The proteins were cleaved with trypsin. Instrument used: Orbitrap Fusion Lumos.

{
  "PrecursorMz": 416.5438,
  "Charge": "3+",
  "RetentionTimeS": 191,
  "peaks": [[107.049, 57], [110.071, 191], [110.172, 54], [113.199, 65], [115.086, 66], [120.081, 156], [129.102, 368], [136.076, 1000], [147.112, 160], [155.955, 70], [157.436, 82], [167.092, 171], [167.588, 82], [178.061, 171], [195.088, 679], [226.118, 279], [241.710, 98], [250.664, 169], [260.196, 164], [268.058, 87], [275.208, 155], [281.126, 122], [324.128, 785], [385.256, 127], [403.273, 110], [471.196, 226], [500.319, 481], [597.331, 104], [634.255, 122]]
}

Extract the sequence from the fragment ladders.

Precursor (3+) at m/z 416.5438: neutral mass 1246.610 Da.

y fragments, read from the C-terminus, starting with one water and one proton (19.018):
y1 147.112: +128.094 = K
y2 275.208: +128.096 = K
y3 403.273: +128.065 = Q
y4 500.319: +97.046 = P
What remains between the final y ion and the whole peptide (MH+)? 747.30 = an open gap

Reading the b ions from the N-terminus, with a proton (1.007) as the start:
b2 195.088: +194.081 = a gap that fits G + H (order open)
b3 324.128: +129.040 = E
b4 471.196: +147.068 = F
b5 634.255: +163.059 = Y

Between the cleavages of b 634.255 and y 500.319, by the precursor mass: 114.05 = N

So far the sequence reads [194.081 Da]EFYNPQKK, with masses in place of the unread parts.

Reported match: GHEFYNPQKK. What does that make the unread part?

194.081 Da is GH, whose residues add up to 194.080.
Total: 1246.609 Da calculated, 1246.610 Da from the precursor.

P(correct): 0.99
Assigned peaks:
mz,ion
110.071,imm(H)
120.081,imm(F)
129.102,y1-H2O
136.076,imm(Y)
147.112,y1
167.092,a2
195.088,b2
226.118,PQ internal
250.664,y4++
275.208,y2
324.128,b3
385.256,y3-H2O
403.273,y3
471.196,b4
500.319,y4
597.331,y5-NH3
634.255,b5